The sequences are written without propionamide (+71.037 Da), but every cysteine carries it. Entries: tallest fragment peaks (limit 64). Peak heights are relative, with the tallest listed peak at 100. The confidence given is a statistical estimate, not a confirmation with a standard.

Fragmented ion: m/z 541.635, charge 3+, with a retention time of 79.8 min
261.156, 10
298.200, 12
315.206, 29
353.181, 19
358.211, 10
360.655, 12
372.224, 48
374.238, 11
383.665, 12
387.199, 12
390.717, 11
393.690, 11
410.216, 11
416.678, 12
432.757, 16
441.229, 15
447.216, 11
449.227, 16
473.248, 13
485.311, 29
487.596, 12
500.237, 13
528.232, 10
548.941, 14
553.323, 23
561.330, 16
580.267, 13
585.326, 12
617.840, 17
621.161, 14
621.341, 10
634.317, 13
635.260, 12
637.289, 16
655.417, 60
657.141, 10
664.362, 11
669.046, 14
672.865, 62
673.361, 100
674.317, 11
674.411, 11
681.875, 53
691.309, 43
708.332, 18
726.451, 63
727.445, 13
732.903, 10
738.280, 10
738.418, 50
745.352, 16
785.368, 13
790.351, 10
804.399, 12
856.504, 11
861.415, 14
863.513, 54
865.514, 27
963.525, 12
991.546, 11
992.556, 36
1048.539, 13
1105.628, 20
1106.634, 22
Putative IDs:
* FIQEIEHALGLGPAK [very strong]
PTMs: none | Formula: C75H119N19O21 | Calculated mass: 1621.8828 Da | Share of listed intensity explained: 53% | Observed mass: 1621.883 Da
Labelled peaks:
b2: 261.16
y3: 315.21
y4: 372.22
b7^2+: 449.23
y5: 485.31
QEIE internal: 500.24
y11^2+: 553.32
y12^2+: 617.84
y7: 655.42
y13-H2O^2+: 672.87
y13-NH3^2+: 673.36
y13^2+: 681.88
y8: 726.45
y14^2+: 738.42
y9: 863.51
y10: 992.56
y11: 1105.63
y11 isotope: 1106.63

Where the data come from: Sample: Homo sapiens. The sample: material: cerebral cortex; clinical group: chronic traumatic encephalopathy; extract: sarkosyl-insoluble fraction. Digest: trypsin. For these measurements the instrument was timsTOF Pro.